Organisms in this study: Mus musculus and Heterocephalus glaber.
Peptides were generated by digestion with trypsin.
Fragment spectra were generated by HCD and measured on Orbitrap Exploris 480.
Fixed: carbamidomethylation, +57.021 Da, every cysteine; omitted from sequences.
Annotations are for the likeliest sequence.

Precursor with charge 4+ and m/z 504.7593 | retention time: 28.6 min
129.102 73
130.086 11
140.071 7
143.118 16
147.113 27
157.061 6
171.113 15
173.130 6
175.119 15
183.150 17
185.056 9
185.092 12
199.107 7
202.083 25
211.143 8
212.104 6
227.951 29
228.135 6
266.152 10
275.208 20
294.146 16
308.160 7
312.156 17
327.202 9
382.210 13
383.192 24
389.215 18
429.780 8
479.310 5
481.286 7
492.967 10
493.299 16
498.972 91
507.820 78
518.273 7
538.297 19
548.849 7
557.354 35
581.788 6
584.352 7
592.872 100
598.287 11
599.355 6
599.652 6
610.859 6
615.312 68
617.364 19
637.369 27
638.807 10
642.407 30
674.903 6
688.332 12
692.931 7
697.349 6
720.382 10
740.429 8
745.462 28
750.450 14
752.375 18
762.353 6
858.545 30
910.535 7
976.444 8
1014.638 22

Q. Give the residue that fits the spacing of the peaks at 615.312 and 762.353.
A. Subtraction gives 147.041, which matches the residue mass of methionine (M) with oxidation (147.035).

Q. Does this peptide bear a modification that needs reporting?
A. Yes, the peptide has oxidation on M13 and deamidation on N17.

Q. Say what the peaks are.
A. [(175.119, "y1"), (389.215, "y3"), (615.312, "y5"), (308.160, "y5^2"), (762.353, "y6"), (976.444, "y8"), (688.332, "y12^2"), (752.375, "y13^2"), (202.083, "b2"), (740.429, "b7"), (598.287, "y5-NH3"), (720.382, "y13-CH4SO^2"), (185.056, "b2-NH3")]

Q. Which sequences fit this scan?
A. SNTPIKVDGKDVM(+15.99)PEVN(+0.98)R
Posterior probability: 0.95
Close rivals: none in contention

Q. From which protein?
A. Glucose-6-phosphate isomerase (Gpi, P06745, Mus musculus), residues 107 to 124; number of other genes with the same peptide: 1.

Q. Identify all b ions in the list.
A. b2 and b7.

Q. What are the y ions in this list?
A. y1, y3, y5, y6, y8, y12 and y13.